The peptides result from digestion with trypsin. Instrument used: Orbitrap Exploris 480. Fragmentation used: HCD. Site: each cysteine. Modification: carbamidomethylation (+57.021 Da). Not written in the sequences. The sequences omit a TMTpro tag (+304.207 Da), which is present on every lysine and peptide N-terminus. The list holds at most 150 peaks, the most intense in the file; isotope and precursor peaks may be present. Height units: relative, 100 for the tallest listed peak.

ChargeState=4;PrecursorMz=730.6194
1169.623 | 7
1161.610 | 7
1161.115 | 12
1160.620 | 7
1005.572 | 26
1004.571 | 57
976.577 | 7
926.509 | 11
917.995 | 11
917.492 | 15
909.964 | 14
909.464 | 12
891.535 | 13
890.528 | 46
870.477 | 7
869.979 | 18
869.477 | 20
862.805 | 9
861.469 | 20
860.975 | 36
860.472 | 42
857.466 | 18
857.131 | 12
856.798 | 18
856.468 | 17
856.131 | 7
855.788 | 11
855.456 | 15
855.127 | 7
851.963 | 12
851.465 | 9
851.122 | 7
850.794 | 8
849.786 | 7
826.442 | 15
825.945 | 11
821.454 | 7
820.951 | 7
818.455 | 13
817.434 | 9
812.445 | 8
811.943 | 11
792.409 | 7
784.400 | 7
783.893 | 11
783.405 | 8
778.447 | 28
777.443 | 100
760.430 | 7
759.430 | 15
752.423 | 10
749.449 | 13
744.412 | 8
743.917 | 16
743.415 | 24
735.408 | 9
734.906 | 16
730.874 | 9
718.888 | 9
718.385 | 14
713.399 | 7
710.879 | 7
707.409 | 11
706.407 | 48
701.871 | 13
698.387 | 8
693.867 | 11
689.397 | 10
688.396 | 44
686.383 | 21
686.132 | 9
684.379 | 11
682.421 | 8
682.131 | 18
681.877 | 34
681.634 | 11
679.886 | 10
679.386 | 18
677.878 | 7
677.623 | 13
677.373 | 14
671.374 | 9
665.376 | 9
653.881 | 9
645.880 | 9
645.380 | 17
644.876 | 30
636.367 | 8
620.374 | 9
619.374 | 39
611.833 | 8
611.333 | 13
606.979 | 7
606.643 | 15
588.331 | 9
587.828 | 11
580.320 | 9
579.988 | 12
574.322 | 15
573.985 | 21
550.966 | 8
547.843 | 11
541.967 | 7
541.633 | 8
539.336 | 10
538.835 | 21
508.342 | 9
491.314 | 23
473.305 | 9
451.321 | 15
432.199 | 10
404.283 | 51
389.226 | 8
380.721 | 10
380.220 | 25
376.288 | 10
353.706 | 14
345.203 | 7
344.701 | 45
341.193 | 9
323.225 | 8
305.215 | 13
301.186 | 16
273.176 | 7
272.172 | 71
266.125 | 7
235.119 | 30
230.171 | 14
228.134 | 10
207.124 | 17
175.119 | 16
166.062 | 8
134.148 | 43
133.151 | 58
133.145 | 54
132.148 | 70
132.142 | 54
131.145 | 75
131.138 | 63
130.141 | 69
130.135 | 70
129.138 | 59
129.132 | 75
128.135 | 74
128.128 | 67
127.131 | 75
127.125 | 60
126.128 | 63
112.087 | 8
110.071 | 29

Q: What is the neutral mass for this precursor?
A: 2918.448 Da, where the mass equals 4 times (m/z − 1.00728).

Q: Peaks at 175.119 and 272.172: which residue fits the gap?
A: Gap 97.053: proline (P), residue mass 97.053.

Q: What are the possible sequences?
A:
1. VSQSALNPHQS(ph)PDFKRS(ph)PR, probability 0.99

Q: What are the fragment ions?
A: 110.071 is imm. H, 112.087 is imm. R-NH3, 126.128 is reporter ion, 127.125 is reporter ion, 127.131 is reporter ion, 128.128 is reporter ion, 128.135 is reporter ion, 129.132 is reporter ion, 129.138 is reporter ion, 130.135 is reporter ion, 130.141 is reporter ion, 131.138 is reporter ion, 131.145 is reporter ion, 132.142 is reporter ion, 132.148 is reporter ion, 133.145 is reporter ion, 133.151 is reporter ion, 134.148 is reporter ion, 175.119 is y1+, 207.124 is int(PH-CO), 228.134 is int(LN), 235.119 is int(PH), 266.125 is int(HQ), 272.172 is y2+, 273.176 is y2+ isotope, 305.215 is cleaved tag, 341.193 is y3-H3PO4+, 376.288 is a1+, 404.283 is b1+, 473.305 is b2-H2O+, 491.314 is b2+, 538.835 is y6-H3PO4++, 539.336 is y6-H3PO4++ isotope, 587.828 is y6++, 588.331 is y6++ isotope, 611.333 is b9-NH3++, 611.833 is b9-NH3++ isotope, 619.374 is b3+, 620.374 is b3+ isotope, 644.876 is y8-H3PO4++, 645.380 is y8-H3PO4++ isotope, 645.880 is y8-H3PO4++ 2nd isotope, 688.396 is b4-H2O+, 689.397 is b4-H2O+ isotope, 693.867 is y8++, 706.407 is b4+, 707.409 is b4+ isotope, 718.385 is b11-H3PO4++, 718.888 is b11-H3PO4++ isotope, 749.449 is a5+, 759.430 is b5-H2O+, 760.430 is b5-H2O+ isotope, 777.443 is b5+, 778.447 is b5+ isotope, 792.409 is y10-H3PO4++, 890.528 is b6+, 891.535 is b6+ isotope, 909.464 is y12-H3PO4++, 909.964 is y12-H3PO4++ isotope, 976.577 is a7+, 1004.571 is b7+, 1005.572 is b7+ isotope